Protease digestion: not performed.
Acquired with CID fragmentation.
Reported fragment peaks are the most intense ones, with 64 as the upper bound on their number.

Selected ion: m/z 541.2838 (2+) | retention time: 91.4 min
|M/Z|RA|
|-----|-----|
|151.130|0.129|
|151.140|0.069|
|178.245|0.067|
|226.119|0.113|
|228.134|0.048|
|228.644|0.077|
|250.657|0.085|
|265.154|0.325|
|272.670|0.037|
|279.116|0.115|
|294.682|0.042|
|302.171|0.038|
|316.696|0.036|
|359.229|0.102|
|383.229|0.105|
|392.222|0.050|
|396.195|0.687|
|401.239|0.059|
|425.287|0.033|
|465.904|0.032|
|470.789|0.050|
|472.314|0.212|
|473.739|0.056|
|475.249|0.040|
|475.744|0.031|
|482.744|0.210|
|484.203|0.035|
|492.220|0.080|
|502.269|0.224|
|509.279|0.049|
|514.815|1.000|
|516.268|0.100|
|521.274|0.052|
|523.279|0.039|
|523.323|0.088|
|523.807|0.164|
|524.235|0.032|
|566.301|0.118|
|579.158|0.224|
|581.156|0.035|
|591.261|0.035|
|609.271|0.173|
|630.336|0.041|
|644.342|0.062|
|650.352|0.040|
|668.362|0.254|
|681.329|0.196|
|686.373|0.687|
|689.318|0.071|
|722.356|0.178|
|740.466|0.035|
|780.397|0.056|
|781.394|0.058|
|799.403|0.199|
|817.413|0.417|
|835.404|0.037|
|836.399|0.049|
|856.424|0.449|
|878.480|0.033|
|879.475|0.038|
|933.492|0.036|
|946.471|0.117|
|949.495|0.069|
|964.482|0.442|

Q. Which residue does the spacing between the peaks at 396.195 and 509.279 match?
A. The separation is 113.084, consistent with leucine or isoleucine (L/I) at residue mass 113.084.

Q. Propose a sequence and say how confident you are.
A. SLTVDGIMFV
Probability correct: 99%

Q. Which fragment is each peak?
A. 265.154 (y2), 279.116 (int. MF), 302.171 (b3), 383.229 (b4-H2O), 396.195 (y3), 401.239 (b4), 509.279 (y4), 516.268 (b5), 566.301 (y5), 668.362 (b7-H2O), 681.329 (y6), 686.373 (b7), 780.397 (y7), 799.403 (b8-H2O), 817.413 (b8), 946.471 (b9-H2O), 964.482 (b9)
Another precursor seems to contribute: TYNMVLNLL/2 at m/z 540.79, with 359.229 (y3), 472.314 (y4), 609.271 (b5), 722.356 (b6), 836.399 (b7)